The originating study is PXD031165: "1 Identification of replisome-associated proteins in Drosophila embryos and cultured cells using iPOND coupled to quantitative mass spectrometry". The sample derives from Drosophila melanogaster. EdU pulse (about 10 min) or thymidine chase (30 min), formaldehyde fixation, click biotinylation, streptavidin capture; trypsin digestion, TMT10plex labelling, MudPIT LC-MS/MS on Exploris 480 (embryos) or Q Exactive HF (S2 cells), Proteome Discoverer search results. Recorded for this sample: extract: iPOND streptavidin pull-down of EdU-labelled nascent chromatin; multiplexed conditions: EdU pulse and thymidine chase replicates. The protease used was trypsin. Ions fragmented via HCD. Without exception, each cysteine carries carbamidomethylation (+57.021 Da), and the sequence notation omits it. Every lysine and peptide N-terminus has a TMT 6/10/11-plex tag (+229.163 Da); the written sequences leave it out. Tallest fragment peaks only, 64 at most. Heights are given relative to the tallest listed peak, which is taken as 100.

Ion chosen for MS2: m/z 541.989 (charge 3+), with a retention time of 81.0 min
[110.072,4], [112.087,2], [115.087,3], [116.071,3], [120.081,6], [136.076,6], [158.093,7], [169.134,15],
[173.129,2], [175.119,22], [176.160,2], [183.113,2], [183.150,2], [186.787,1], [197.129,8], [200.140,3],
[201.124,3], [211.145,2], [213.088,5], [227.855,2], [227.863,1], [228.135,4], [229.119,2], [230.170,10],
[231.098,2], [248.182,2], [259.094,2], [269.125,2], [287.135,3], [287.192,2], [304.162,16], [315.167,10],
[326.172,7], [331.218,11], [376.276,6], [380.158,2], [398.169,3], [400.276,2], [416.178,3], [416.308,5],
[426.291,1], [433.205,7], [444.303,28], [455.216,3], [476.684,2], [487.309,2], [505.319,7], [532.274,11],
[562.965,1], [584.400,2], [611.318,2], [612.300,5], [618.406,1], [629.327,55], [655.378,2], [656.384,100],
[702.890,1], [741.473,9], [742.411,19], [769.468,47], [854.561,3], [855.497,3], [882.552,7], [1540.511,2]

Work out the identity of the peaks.
112.087 (immonium R-NH3), 158.093 (y1-NH3), 169.134 (PV-CO internal), 175.119 (y1), 183.150 (LP-CO internal), 197.129 (PV internal), 201.124 (DL-CO internal), 211.145 (LP internal), 213.088 (PD internal), 229.119 (DL internal), 230.170 (whole tag), 231.098 (EE-CO internal), 259.094 (EE internal), 287.135 (y2-NH3), 304.162 (y2), 315.167 (y5 2+), 326.172 (LPD internal), 331.218 (b1), 416.178 (y3-NH3), 416.308 (a2), 426.291 (b2-H2O), 433.205 (y3), 444.303 (b2), 455.216 (PVEE internal), 532.274 (y4), 611.318 (y5-H2O), 612.300 (y5-NH3), 629.327 (y5), 656.384 (b4), 741.473 (a5), 742.411 (y6), 769.468 (b5), 854.561 (a6), 855.497 (y7), 882.552 (b6)

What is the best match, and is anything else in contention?
TLPDLILPVEER, probability 0.99

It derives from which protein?
Bifunctional coenzyme A synthase (Q29QT3), residues 200 to 211; the same sequence is also encoded elsewhere (other genes: 1).

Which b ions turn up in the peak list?
b1, b2, b4, b5 and b6.

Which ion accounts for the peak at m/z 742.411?
Ion y6 is the peak at m/z 742.411: the last 6 residues (LPVEER), charge 1+.

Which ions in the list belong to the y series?
y1, y2, y3, y4, y5, y6 and y7.